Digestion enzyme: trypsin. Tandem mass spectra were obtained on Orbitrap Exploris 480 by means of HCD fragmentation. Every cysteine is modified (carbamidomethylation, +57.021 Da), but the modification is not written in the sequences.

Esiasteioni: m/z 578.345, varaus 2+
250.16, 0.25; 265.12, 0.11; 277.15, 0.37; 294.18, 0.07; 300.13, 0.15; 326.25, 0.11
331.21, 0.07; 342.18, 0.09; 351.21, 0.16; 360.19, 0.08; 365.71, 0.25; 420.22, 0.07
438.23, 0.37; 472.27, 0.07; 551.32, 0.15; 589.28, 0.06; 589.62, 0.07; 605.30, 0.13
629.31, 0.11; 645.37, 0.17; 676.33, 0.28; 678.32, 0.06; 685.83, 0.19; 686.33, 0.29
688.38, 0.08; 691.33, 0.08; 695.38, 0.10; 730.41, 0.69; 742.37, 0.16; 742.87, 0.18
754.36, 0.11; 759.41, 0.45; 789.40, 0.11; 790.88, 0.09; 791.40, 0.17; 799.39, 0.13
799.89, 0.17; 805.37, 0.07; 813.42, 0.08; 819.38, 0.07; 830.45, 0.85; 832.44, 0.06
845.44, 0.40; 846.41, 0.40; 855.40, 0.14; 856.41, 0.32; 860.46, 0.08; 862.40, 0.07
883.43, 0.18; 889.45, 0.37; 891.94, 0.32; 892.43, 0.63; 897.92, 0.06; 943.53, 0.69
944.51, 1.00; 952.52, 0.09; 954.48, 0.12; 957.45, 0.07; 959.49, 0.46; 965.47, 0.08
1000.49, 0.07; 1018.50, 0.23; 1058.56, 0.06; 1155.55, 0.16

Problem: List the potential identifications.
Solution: VLIANSNLVGR
Conf.: very strong

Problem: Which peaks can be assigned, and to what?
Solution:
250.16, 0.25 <?>; 265.12, 0.11 <?>; 277.15, 0.37 <?>; 294.18, 0.07 <?>; 300.13, 0.15 <?>; 326.25, 0.11 <b3>
331.21, 0.07 <y3>; 342.18, 0.09 <?>; 351.21, 0.16 <?>; 360.19, 0.08 <?>; 365.71, 0.25 <?>; 420.22, 0.07 <?>
438.23, 0.37 <?>; 472.27, 0.07 <y9²⁺>; 551.32, 0.15 <?>; 589.28, 0.06 <?>; 589.62, 0.07 <?>; 605.30, 0.13 <?>
629.31, 0.11 <?>; 645.37, 0.17 <y6>; 676.33, 0.28 <?>; 678.32, 0.06 <?>; 685.83, 0.19 <?>; 686.33, 0.29 <?>
688.38, 0.08 <?>; 691.33, 0.08 <?>; 695.38, 0.10 <b7-NH3>; 730.41, 0.69 <?>; 742.37, 0.16 <?>; 742.87, 0.18 <?>
754.36, 0.11 <?>; 759.41, 0.45 <y7>; 789.40, 0.11 <?>; 790.88, 0.09 <?>; 791.40, 0.17 <?>; 799.39, 0.13 <?>
799.89, 0.17 <?>; 805.37, 0.07 <?>; 813.42, 0.08 <y8-NH3>; 819.38, 0.07 <?>; 830.45, 0.85 <y8>; 832.44, 0.06 <?>
845.44, 0.40 <?>; 846.41, 0.40 <?>; 855.40, 0.14 <?>; 856.41, 0.32 <?>; 860.46, 0.08 <?>; 862.40, 0.07 <?>
883.43, 0.18 <?>; 889.45, 0.37 <?>; 891.94, 0.32 <?>; 892.43, 0.63 <?>; 897.92, 0.06 <?>; 943.53, 0.69 <y9>
944.51, 1.00 <?>; 952.52, 0.09 <?>; 954.48, 0.12 <?>; 957.45, 0.07 <?>; 959.49, 0.46 <?>; 965.47, 0.08 <?>
1000.49, 0.07 <?>; 1018.50, 0.23 <?>; 1058.56, 0.06 <?>; 1155.55, 0.16 <?>
Another precursor seems to contribute: IYTFANNINTHEGGSHLSGFK (4+, m/z 577.53): 277.15 is b2, 294.18 is y2, 438.23 is y4, 551.32 is y5, 688.38 is y6, 832.44 is y8, 889.45 is y9, 1018.50 is y10, 1155.55 is y11